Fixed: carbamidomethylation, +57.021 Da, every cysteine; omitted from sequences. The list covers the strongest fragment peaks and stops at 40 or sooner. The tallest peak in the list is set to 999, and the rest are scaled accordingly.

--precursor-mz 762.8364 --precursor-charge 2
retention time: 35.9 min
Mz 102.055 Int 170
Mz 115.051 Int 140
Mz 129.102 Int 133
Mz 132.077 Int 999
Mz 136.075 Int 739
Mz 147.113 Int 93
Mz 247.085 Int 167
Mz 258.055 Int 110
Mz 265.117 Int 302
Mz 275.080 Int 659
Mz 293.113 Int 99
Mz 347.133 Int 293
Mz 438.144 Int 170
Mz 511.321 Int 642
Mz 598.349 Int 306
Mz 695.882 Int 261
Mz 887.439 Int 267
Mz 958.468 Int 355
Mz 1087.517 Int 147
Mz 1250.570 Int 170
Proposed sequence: NCYEASSDSPPGLK
Chance of being right: 0.99
Formula: C63H97N17O25S; Theoretical neutral mass: 1523.6562 Da; Mass error: +1.3 ppm; Share of listed intensity explained: 73%; Cleavages seen: 7 of 13; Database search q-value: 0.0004; Precursor neutral mass: 1523.658 Da
Peak annotations: 102.055 [imm(E)]; 129.102 [y1-H2O]; 136.075 [imm(Y)]; 147.113 [y1]; 247.085 [a2]; 258.055 [b2-NH3]; 265.117 [int. YE-CO]; 275.080 [b2]; 293.113 [int. YE]; 438.144 [b3]; 511.321 [y5]; 598.349 [y6]; 887.439 [y9]; 958.468 [y10]; 1087.517 [y11]; 1250.570 [y12]

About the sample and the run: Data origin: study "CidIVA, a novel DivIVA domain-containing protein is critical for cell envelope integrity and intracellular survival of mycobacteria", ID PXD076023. The study examines the function of DivIVA-domain proteins of Mycobacterium smegmatis, here the interaction partners of Msm5083 in lipid biogenesis. Anti-FLAG immunoprecipitates from a strain expressing 3XFLAG-tagged Msm5083 and from a control strain carrying the empty 3XFLAG vector, both grown 12 h, were compared in four biological replicates each. Sample details: organism: Mycobacterium smegmatis; material: cell lysate immunoprecipitate; treatment: anti-FLAG pull-down; time: 12 h growth. The proteins had been digested by trypsin. Peptides were fragmented with HCD and the spectra were recorded on orbitrap.